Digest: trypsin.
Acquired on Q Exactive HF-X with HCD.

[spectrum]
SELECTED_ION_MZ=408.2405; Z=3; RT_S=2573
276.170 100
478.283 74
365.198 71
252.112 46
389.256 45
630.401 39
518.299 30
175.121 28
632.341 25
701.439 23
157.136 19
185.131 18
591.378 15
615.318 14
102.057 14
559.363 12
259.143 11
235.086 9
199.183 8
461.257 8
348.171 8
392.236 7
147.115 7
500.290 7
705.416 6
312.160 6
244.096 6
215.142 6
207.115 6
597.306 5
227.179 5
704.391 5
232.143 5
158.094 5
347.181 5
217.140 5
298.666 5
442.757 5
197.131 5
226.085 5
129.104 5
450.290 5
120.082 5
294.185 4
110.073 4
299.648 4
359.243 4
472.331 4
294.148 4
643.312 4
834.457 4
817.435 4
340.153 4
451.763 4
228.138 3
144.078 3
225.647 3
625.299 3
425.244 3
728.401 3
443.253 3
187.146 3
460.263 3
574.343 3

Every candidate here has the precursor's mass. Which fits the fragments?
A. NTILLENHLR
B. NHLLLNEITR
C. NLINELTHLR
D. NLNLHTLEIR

Choose B, NHLLLNEITR. Counting the matched b and y ions gives 1 for A, 10 for B, 2 for C and 3 for D.

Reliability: 0.99
Peak labels: y1 at 175.121, y2 at 276.170, y3 at 389.256, y4 at 518.299, y5 at 632.341, b2 at 252.112, b3 at 365.198, b4 at 478.283, b6 at 705.416, b7 at 834.457, y1-NH3 at 158.094, y2-NH3 at 259.143, y4-H2O at 500.290, y5-NH3 at 615.318, y6-NH3 at 728.401, b2-NH3 at 235.086, b3-NH3 at 348.171, b4-NH3 at 461.257, b5-NH3 at 574.343, b7-NH3 at 817.435, a4 at 450.290, int. IT-CO at 187.146, int. IT-H2O at 197.131, int. LL-CO at 199.183, int. IT at 215.142, int. NE-H2O at 226.085, int. LL at 227.179, int. LN at 228.138, int. NE at 244.096, E immonium at 102.057, H immonium at 110.073
Probably mixed in: IAASLALR/2 at m/z 407.77, with b2 at 185.131, y3 at 359.243, y4 at 472.331, y5 at 559.363, y6 at 630.401, y7 at 701.439